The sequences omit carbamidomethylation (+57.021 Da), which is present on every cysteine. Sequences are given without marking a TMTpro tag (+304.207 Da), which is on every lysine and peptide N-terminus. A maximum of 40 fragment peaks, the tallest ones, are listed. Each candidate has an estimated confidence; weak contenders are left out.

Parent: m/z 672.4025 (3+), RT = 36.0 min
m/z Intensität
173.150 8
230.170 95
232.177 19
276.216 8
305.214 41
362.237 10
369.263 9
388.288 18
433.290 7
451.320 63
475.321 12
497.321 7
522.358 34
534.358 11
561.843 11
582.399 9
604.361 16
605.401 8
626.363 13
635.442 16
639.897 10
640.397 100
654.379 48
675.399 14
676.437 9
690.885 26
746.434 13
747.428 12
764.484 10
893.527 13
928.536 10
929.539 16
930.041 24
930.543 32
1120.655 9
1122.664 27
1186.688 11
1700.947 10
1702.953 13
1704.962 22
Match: KQQEEELAK [firm]
Modifications: only the fixed ones; Chemical formula: C70[13C]21H154N16[15N]6O27; Observed mass: 2014.186 Da; Order taken from the database: none
Explained peaks:
* 451.320 = y1
* 522.358 = y2
* 635.442 = y3
* 764.484 = y4
* 893.527 = y5
* 369.263 = b1^2
* 433.290 = b2^2
* 497.321 = b3^2
* 561.843 = b4^2
* 626.363 = b5^2
* 690.885 = b6^2
* 747.428 = b7^2
* 305.214 = intact tag

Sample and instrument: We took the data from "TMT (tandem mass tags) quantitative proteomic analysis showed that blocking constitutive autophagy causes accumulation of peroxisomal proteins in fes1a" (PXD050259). Sample species: Arabidopsis thaliana. Recorded for this sample: material: seedlings; medium: MS solid medium. The protease here was trypsin. Acquisition details: instrument Q Exactive HF, fragmentation HCD.